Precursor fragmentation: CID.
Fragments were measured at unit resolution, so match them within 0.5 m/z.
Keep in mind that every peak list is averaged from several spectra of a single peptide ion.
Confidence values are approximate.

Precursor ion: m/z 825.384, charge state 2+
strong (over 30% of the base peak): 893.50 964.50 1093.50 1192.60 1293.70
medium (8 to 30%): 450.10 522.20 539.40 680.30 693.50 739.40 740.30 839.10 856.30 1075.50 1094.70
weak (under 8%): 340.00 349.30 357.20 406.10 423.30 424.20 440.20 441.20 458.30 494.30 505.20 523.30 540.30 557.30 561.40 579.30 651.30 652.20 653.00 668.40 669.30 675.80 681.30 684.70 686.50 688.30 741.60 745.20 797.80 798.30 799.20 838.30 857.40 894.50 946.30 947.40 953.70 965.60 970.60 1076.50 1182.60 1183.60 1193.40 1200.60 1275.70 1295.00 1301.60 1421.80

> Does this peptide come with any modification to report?
The answer is no.

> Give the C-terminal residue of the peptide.
Lysine (K)

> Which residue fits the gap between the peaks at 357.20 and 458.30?
Spacing 101.10 -> threonine (T), residue mass 101.05.

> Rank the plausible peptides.
1. NNQTVEAVNTETSDK, 99%

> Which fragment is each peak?
1093.50 y10+, 964.50 y9+, 893.50 y8+, 1293.70 y12+, 1192.60 y11+, 1094.70 y10+ isotope, 856.30 b8+, 450.10 y4+, 680.30 y6+, 539.40 b5-H2O+, 1075.50 y10-H2O+, 739.40 b7-H2O+, 557.30 b5+, 965.60 y9+ isotope, 579.30 y5+, 349.30 y3+, 1182.60 b11-H2O+, 1193.40 y11+ isotope, 1275.70 y12-H2O+, 1421.80 y13+, 440.20 b4-H2O+, 669.30 b6-NH3+, 668.40 b6-H2O+, 1301.60 b12+, 894.50 y8+ isotope, 681.30 y6+ isotope, 1200.60 b11+, 357.20 b3+, 857.40 b8+ isotope, 970.60 b9+, 458.30 b4+